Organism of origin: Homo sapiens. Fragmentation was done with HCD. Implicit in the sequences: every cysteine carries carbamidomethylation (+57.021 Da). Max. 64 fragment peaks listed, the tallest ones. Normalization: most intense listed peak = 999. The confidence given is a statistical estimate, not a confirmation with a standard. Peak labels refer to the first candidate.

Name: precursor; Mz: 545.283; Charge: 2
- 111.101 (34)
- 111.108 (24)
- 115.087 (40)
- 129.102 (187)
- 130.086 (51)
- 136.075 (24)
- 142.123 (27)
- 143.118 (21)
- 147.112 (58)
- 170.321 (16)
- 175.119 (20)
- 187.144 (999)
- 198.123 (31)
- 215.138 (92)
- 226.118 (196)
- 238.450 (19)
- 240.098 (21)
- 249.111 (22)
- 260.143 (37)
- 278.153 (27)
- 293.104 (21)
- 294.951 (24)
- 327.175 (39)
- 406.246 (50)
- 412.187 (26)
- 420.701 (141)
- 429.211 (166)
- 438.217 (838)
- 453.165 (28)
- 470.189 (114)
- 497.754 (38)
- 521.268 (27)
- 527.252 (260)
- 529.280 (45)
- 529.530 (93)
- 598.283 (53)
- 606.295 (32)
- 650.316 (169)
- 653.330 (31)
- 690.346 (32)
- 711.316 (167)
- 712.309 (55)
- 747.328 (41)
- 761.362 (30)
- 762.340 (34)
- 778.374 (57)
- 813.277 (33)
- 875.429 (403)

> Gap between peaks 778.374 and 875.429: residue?
With a residue mass of 97.053, proline (P) matches the gap of 97.055.

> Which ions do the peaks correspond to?
147.112 is y_1, 278.153 is y_2, 406.246 is y_3, 650.316 is y_5, 778.374 is y_6, 875.429 is y_7, 438.217 is y_7^2, 215.138 is b_2, 129.102 is y_1-H2O, 130.086 is y_1-NH3, 260.143 is y_2-H2O, 429.211 is y_7-H2O^2, 187.144 is a_2, 198.123 is int. PQ-CO, 226.118 is int. PQ, 470.189 is int. PQED, 598.283 is int. PQEDK

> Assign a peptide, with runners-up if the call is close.
  TIPQEDKMK [very strong, 99%]

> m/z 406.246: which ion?
Identity of m/z 406.246: y_3 - the last 3 residues (KMK), charge 1+.

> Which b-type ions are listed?
b2.

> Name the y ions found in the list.
y1, y2, y3, y5, y6 and y7.